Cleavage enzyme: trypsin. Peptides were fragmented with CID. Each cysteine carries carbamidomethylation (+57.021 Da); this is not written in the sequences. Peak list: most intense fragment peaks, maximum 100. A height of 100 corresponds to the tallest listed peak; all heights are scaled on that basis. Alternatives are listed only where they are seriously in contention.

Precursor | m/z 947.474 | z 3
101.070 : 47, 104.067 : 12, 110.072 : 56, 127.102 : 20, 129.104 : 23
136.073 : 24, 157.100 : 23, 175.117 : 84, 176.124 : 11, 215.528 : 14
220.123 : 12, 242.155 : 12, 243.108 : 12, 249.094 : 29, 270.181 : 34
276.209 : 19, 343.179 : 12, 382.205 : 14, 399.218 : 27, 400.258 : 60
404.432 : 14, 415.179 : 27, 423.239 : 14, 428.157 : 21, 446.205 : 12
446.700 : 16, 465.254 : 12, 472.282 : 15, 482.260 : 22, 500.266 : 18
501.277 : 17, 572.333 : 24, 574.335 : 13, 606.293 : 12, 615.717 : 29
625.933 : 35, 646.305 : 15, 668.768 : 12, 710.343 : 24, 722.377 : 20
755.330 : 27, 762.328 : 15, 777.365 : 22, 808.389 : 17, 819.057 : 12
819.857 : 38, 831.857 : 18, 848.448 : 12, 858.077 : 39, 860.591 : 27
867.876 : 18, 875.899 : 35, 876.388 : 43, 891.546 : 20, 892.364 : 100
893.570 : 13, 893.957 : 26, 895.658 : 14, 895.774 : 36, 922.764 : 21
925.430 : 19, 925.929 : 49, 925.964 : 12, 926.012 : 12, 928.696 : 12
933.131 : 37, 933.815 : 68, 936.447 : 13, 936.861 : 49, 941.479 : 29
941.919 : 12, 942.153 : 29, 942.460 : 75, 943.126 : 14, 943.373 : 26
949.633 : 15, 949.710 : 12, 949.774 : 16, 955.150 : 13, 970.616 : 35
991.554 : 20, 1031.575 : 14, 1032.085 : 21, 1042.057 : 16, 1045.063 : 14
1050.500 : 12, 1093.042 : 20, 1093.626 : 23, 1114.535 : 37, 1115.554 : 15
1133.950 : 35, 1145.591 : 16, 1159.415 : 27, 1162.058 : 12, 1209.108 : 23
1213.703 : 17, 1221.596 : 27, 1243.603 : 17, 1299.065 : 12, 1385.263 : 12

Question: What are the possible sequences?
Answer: [Carbamyl]-IIETLQHIVLNNQQDFHDDVSYR
ID confidence: 90%

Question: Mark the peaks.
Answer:
101.070  imm(Q)
110.072  imm(H)
129.104  a1
136.073  imm(Y)
157.100  b1
175.117  y1
270.181  b2
399.218  b3
446.205  y7 2+
482.260  b4-H2O
500.266  b4
762.328  y12 2+
875.899  y14 2+
925.430  y15 2+
941.479  precursor-H2O 3+
991.554  b8
1050.500  y17 2+
1093.042  b18-NH3 2+
1114.535  y18 2+
1162.058  y19-H2O 2+
1221.596  y20 2+
1243.603  b21-NH3 2+

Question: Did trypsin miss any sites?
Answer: No.

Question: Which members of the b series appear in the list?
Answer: b1, b2, b3, b4 and b8.